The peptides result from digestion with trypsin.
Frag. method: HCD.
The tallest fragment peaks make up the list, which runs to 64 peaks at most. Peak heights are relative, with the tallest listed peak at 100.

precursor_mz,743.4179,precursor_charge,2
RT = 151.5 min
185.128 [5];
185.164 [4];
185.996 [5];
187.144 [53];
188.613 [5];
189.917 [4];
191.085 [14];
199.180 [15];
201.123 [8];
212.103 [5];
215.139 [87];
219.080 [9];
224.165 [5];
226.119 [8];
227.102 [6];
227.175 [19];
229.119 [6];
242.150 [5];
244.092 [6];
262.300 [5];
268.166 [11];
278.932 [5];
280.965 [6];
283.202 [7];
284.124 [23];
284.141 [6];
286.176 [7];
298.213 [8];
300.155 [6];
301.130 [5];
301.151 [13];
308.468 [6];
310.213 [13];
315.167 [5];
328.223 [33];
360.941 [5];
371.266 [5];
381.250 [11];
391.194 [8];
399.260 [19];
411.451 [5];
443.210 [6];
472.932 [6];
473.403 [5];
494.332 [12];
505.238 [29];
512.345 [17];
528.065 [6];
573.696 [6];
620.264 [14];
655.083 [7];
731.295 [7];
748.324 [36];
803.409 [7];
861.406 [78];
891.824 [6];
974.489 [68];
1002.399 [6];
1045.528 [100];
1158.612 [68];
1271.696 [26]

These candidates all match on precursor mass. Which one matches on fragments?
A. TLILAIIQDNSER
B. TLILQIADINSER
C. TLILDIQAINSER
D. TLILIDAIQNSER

(A)
Per candidate, the matched b and y ions number 12 for A, 7 for B, 7 for C and 7 for D.

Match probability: 99%
Labelled peaks:
* 391.194 = y3
* 505.238 = y4
* 620.264 = y5
* 748.324 = y6
* 861.406 = y7
* 974.489 = y8
* 1045.528 = y9
* 1158.612 = y10
* 1271.696 = y11
* 215.139 = b2
* 328.223 = b3
* 512.345 = b5
* 731.295 = y6-NH3
* 310.213 = b3-H2O
* 494.332 = b5-H2O
* 187.144 = a2
* 185.128 = int(LA)
* 199.180 = int(LI-CO)
* 227.175 = int(LI)
* 242.150 = int(IQ)
* 244.092 = int(QD)
* 298.213 = int(ILA)